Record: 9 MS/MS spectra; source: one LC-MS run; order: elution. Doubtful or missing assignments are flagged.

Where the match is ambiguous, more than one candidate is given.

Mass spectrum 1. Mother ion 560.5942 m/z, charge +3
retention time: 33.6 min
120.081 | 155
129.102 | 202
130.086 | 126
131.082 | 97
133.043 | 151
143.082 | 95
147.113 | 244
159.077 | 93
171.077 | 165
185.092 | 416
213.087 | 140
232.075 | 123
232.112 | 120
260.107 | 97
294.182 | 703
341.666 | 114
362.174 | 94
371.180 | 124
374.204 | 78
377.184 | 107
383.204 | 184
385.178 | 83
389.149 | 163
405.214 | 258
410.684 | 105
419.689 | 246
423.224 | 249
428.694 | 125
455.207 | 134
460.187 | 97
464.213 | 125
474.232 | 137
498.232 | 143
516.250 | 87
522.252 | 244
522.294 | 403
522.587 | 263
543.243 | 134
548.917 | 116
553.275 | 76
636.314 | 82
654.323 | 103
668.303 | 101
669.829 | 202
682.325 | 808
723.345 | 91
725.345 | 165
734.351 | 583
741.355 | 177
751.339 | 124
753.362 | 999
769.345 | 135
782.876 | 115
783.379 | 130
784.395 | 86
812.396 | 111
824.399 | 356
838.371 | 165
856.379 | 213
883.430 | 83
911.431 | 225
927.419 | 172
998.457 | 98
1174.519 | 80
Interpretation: DPERP[+15.9949]GTSAAC[+57.0215]VEFK
Probability correct: 75%
Could also be: none close
Fragment matches: Imm-F (120.08), y1-H2O (129.10), y1-NH3 (130.09), internal-GT-CO (131.08), Imm-C(cam) (133.04), internal-AA (143.08), y1 (147.11), internal-GT (159.08), internal-P[+15.9949]G (171.08), a2 (185.09), b2 (213.09), internal-AC[+57.0215] (232.08), internal-C[+57.0215]V-CO (232.11), internal-C[+57.0215]V (260.11), y2 (294.18), y5++ (341.67), y6++ (377.18), internal-PER (383.20), b7++ (385.18), internal-C[+57.0215]VE (389.15), y3-H2O (405.21), b8-H2O++ (419.69), y3 (423.22), b8++ (428.69), b9-H2O++ (455.21), internal-AC[+57.0215]VE (460.19), b9++ (464.21), b4 (498.23), y14+++ (522.25), y4 (522.29), y14+++ iso1 (522.59), internal-PERP[+15.9949]G (553.28), internal-PERP[+15.9949]GT (654.32), b6 (668.30), y12++ (669.83), y5 (682.33), y13-H2O++ (725.35), y13++ (734.35), a7 (741.36), b7-H2O (751.34), y6 (753.36), b7 (769.35), y14++ (782.88), y14++ iso1 (783.38), y7 (824.40), b8-H2O (838.37), b8 (856.38), y8 (911.43), b9 (927.42), b10 (998.46)

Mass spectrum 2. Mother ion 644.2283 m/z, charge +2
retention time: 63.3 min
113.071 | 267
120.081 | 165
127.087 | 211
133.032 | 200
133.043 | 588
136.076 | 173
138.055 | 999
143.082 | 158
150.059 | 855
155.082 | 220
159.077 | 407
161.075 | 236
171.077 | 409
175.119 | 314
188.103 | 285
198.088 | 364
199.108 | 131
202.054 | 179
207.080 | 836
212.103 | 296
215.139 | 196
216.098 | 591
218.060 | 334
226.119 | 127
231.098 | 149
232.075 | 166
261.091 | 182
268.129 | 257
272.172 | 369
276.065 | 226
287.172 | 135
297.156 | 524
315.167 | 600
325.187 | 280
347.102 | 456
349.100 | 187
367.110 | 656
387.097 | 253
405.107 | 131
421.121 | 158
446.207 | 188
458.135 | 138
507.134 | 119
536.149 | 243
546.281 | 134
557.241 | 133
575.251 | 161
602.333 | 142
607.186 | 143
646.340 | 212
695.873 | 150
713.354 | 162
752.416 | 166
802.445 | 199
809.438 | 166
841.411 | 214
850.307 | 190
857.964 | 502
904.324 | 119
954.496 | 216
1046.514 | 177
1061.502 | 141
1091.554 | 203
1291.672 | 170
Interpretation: NTVMEC[+57.0215]DAC[+57.0215]GM
Probability correct: 99%
Could also be: none close
Modifications: carbamidomethylation on C6 and carbamidomethylation on C9
Protein: Cartilage oligomeric matrix protein (COMP, P49747)
Order not fixed by the main ion series: N1-T2, C6-D7
Fragment matches: Imm-C(cam) (133.04), y1 (150.06), a2 (188.10), b2-H2O (198.09), y2 (207.08), b2 (216.10), a3 (287.17), b3-H2O (297.16), b3 (315.17), internal-C[+57.0215]DA (347.10), y3-H2O (349.10), y3 (367.11), internal-EC[+57.0215]D-H2O (387.10), internal-EC[+57.0215]D (405.11), internal-MEC[+57.0215] (421.12), b4 (446.21), internal-C[+57.0215]DAC[+57.0215] (507.13), internal-MEC[+57.0215]D (536.15), b5-H2O (557.24), b5 (575.25), b7 (850.31), b8-NH3 (904.32)

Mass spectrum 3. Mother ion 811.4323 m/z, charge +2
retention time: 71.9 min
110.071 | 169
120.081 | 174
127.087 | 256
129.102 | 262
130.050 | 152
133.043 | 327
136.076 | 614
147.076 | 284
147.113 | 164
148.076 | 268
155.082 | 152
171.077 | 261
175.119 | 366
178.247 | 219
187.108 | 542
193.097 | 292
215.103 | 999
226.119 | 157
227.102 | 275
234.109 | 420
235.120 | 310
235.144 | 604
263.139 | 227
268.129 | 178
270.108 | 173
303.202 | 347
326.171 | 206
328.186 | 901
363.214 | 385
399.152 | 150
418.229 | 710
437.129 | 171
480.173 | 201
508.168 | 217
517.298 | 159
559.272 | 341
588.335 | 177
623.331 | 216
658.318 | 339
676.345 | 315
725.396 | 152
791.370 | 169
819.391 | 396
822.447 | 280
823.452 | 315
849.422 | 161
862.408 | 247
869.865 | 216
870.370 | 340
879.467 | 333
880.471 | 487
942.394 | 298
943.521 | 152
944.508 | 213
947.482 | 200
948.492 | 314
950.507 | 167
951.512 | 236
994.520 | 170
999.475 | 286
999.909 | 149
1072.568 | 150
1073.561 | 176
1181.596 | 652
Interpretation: DVLLPHKPYPEVSQ
Probability correct: 99%
Could also be: none close
Modifications: none
Protein: Target of Nesh-SH3 (ABI3BP, Q7Z7G0)
Order not fixed by the main ion series: D1-V2, P5-H6, P8-Y9, P10-V12
Fragment matches: Imm-H (110.07), y1-NH3 (130.05), Imm-Y (136.08), y1 (147.08), a2 (187.11), b2 (215.10), y2 (234.11), internal-PEV (326.17), b3 (328.19), internal-PHK (363.21), y5 (559.27), internal-PHKPY (623.33), y7 (819.39), y8 (947.48), y10 (1181.60)

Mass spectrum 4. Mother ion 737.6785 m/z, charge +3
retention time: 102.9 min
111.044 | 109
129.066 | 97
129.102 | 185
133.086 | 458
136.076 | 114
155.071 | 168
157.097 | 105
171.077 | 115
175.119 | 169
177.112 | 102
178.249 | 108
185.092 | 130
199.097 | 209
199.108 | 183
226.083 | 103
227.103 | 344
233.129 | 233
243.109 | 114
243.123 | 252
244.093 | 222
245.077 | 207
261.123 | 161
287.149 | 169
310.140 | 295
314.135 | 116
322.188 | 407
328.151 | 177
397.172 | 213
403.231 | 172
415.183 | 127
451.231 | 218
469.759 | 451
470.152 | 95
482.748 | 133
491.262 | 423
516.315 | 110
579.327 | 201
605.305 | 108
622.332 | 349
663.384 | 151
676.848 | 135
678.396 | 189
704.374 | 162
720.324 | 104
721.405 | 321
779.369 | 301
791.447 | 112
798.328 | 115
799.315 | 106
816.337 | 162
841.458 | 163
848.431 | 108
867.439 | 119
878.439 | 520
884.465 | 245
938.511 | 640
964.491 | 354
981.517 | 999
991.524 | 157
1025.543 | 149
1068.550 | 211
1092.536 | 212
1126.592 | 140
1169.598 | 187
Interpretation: GANEDELSPETSPYVK[+43.0058]EFR
Probability correct: 90%
Could also be: none close
Modifications: carbamylation on K16
Protein: Collagen alpha-2(XI) chain (COL11A2, P13942)
Order not fixed by the main ion series: G1-A2, E4-S8, P9-E10
Fragment matches: b2 (129.07), Imm-Y (136.08), y1 (175.12), b3-NH3 (226.08), b3 (243.11), internal-PET-H2O (310.14), internal-SPE (314.14), y2 (322.19), internal-PET (328.15), internal-SPET (415.18), y3 (451.23), b5-NH3 (470.15), y7-NH3++ (482.75), y7++ (491.26), y4-NH3 (605.31), y4 (622.33), y5-NH3 (704.37), y5 (721.41), b8-H2O (798.33), b8-NH3 (799.32), b8 (816.34), y6-NH3 (867.44), y6 (884.47), y7-NH3 (964.49), y7 (981.52), y8 (1068.55), y9 (1169.60)

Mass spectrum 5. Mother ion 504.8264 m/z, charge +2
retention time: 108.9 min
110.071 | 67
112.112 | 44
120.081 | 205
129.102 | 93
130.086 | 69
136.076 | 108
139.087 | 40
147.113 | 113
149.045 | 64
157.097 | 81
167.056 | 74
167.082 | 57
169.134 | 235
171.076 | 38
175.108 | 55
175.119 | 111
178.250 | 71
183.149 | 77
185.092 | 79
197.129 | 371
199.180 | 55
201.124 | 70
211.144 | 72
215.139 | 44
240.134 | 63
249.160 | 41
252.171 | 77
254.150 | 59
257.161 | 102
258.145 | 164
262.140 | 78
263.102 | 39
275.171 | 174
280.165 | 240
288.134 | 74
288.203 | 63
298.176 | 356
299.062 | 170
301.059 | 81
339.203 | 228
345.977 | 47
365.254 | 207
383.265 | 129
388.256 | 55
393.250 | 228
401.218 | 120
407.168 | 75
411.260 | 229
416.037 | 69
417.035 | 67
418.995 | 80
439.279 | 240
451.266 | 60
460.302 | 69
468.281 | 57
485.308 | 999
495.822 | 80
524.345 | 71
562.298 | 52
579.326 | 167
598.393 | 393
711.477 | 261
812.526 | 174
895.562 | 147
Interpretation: [+26.0157]-LGTLLPLQK
Probability correct: 60%
Could also be: none close
Fragment matches: a1 (112.11), y1-H2O (129.10), y1-NH3 (130.09), y1 (147.11), a2 (169.13), internal-LP-CO (183.15), b2 (197.13), internal-LP (211.14), internal-TL (215.14), y2-H2O (257.16), y2-NH3 (258.15), y2 (275.17), b3-H2O (280.17), b3 (298.18), internal-PLQ (339.20), a4 (383.27), y3 (388.26), b4-H2O (393.25), b4 (411.26), y4-NH3 (468.28), y4 (485.31), precursor-H2O++ (495.82), b5 (524.35), y5 (598.39), y6 (711.48), y7 (812.53)

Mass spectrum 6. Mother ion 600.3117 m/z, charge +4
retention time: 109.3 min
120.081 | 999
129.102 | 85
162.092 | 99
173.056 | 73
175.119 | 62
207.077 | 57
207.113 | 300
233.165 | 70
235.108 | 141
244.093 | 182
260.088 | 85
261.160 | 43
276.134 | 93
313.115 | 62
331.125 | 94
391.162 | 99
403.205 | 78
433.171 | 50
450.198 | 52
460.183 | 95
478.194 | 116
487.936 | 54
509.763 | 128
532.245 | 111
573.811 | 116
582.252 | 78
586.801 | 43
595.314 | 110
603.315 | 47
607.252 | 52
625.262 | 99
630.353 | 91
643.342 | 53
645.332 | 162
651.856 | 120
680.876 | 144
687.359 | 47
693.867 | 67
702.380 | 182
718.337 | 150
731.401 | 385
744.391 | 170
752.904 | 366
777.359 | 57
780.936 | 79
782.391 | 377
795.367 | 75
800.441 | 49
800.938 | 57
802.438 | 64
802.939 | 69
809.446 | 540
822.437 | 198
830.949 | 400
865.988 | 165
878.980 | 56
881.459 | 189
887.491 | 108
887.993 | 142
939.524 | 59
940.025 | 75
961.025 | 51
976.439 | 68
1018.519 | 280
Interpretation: FSDGAFLGVTTLK[+43.0058]HVHLENNR
Probability correct: 85%
Could also be: none close
Modifications: carbamylation on K13
Protein: Chondroadherin (CHAD, O15335)
Order not fixed by the main ion series: F1-S2, D3-A5
Fragment matches: Imm-F (120.08), internal-DG (173.06), y1 (175.12), a2 (207.11), internal-FL-CO (233.17), b2 (235.11), internal-EN (244.09), internal-SDG (260.09), internal-FL (261.16), internal-GAF (276.13), internal-SDGA (331.13), internal-DGAF (391.16), y3 (403.21), a5 (450.20), b5-H2O (460.18), b5 (478.19), y8++ (509.76), y4 (532.25), y9-NH3++ (586.80), y9++ (595.31), b6-H2O (607.25), b6 (625.26), y10-NH3++ (643.34), y5 (645.33), y10++ (651.86), y11-NH3++ (693.87), y11++ (702.38), y12-NH3++ (744.39), y12++ (752.90), b8-H2O (777.36), y6 (782.39), b8 (795.37), y13++ (802.44), y13++ iso1 (802.94), y14-NH3++ (822.44), y14++ (830.95), y15-NH3++ (878.98), y7 (881.46), y15++ (887.49), y15++ iso1 (887.99), y16++ (961.03), y8 (1018.52)

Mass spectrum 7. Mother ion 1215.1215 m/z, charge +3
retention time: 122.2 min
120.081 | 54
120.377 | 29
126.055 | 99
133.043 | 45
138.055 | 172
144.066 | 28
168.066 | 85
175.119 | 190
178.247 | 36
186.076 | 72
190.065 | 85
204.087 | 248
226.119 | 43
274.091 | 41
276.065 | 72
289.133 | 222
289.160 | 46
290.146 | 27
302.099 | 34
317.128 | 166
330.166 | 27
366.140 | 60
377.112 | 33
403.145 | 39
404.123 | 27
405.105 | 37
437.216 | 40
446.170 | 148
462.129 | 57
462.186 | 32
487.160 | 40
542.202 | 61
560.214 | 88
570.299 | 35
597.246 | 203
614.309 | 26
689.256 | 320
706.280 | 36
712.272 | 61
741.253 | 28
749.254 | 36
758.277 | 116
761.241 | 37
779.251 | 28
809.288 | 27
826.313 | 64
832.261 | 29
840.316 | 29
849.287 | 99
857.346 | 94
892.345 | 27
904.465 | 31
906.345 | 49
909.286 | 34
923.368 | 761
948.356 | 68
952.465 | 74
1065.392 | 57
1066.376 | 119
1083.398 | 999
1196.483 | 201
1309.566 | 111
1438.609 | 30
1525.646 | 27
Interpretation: [+57.0215]-C[+57.0215]VENEC[+57.0215]VC[+57.0215]DEGFTGEDC[+57.0215]SELIC[+57.0215]PNDC[+57.0215]FDR
Probability correct: 75%
Could also be: none close
Fragment matches: Imm-F (120.08), Imm-C(cam) (133.04), y1 (175.12), a1 (190.07), internal-C[+57.0215]D (276.07), a2 (289.13), y2 (290.15), internal-DEG (302.10), b2 (317.13), internal-SEL (330.17), internal-C[+57.0215]SE (377.11), internal-TGED (403.15), internal-NEC[+57.0215] (404.12), internal-C[+57.0215]DE (405.11), y3 (437.22), b3 (446.17), internal-C[+57.0215]DEG (462.13), y7++ (462.19), internal-C[+57.0215]PND (487.16), y8++ (542.20), b4 (560.21), y4 (597.25), b5 (689.26), y5 (712.27), internal-PNDC[+57.0215]FD (749.25), y6-NH3 (809.29), y6 (826.31), b6-NH3 (832.26), b6 (849.29), y14-NH3++ (892.35), y7-NH3 (906.35), y7 (923.37), b7 (948.36), y8-H2O (1065.39), y8-NH3 (1066.38), y8 (1083.40), y9 (1196.48), y10 (1309.57), y11 (1438.61), y12 (1525.65)

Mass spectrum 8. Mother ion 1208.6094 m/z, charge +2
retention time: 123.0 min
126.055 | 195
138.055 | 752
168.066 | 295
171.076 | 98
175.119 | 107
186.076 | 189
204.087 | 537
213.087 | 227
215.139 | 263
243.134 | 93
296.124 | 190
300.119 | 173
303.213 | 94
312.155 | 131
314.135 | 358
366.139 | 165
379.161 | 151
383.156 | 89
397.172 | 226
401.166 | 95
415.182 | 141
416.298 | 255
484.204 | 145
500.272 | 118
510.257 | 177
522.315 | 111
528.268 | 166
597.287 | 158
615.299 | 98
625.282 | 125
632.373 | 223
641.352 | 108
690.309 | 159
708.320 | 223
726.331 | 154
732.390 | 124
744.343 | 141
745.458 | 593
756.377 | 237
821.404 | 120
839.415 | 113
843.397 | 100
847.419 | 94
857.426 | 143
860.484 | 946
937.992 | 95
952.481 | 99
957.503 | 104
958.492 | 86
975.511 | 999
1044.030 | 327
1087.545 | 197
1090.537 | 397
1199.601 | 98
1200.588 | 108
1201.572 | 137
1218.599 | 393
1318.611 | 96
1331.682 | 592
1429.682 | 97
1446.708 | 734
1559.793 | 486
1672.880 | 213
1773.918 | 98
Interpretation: EISPDTTLLDLQN[+0.9840]N[+0.9840]DISELRK
Probability correct: 99%
Could also be: none close
Modifications: deamidation on N13 and deamidation on N14
Protein: Biglycan (BGN, P21810)
Order not fixed by the main ion series: E1-I2, P4-D5, S17-E18, R20-K21
Fragment matches: internal-PD (213.09), a2 (215.14), b2 (243.13), internal-PDT-H2O (296.12), internal-SPD (300.12), y2 (303.21), b3-H2O (312.16), internal-PDT (314.14), internal-SPDT (401.17), internal-PDTT (415.18), y3 (416.30), internal-PDTTL (528.27), b6-H2O (625.28), y5 (632.37), internal-PDTTLL (641.35), b7-H2O (726.33), b7 (744.34), y6 (745.46), b8-H2O (839.42), b8 (857.43), y7 (860.48), y16++ (937.99), y8-H2O (957.50), y8-NH3 (958.49), y8 (975.51), y18++ (1044.03), y19++ (1087.55), y9 (1090.54), precursor-H2O++ (1199.60), y10-H2O (1200.59), y10-NH3 (1201.57), y10 (1218.60), y11 (1331.68), y12-NH3 (1429.68), y12 (1446.71), y13 (1559.79), y14 (1672.88), y15 (1773.92)

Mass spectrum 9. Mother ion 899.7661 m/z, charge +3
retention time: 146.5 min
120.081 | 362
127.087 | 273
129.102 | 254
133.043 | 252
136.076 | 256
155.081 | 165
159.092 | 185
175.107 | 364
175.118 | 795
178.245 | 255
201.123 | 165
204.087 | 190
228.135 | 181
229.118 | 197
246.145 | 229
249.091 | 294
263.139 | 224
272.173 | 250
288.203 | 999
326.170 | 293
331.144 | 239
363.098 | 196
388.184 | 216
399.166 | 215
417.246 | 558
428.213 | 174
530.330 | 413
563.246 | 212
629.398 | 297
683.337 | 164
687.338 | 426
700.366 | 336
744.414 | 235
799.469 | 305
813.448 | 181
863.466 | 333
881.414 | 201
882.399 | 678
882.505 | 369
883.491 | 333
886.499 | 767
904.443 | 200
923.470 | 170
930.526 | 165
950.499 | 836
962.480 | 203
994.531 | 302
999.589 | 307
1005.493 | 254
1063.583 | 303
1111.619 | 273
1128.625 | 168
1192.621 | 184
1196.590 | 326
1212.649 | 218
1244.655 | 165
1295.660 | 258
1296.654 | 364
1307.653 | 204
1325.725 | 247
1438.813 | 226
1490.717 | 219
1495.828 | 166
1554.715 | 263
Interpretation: TK[+43.0058]DLQAIC[+57.0215]GISC[+57.0215]DELSSM[+15.9949]VLELR
Probability correct: 75%
Could also be: [+43.0058]-TKDLQAIC[+57.0215]GISC[+57.0215]DELSSM[+15.9949]VLELR - 15%
These differ only in where the modification sits.
Protein: Thrombospondin-1 (THBS1, P07996)
Fragment matches, taking the likeliest candidate: Imm-C(cam) (133.04), y1 (175.12), y2 (288.20), internal-IC[+57.0215]G (331.14), internal-SC[+57.0215]D (363.10), b3 (388.18), y3 (417.25), internal-DLQA (428.21), y4 (530.33), y5 (629.40), b6-NH3 (683.34), b6 (700.37), y7-CH4SO (799.47), b7 (813.45), y7 (863.47), y8-CH4SO (886.50), y8 (950.50), y9-CH4SO (999.59), y9 (1063.58), y10-CH4SO (1128.63), y10 (1192.62), y11 (1307.65), y13-CH4SO (1490.72), y13 (1554.72)

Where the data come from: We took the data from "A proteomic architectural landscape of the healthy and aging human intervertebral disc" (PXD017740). Sample from Homo sapiens. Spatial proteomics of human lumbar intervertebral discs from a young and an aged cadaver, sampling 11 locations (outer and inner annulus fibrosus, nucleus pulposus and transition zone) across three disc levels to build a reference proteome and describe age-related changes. Sample details: material: intervertebral disc; extract: 4M guanidine hydrochloride extract, tryptic peptides; fraction: high pH reversed-phase fraction 2. The protease here was trypsin. How were the spectra acquired? On Orbitrap Fusion Lumos, using HCD.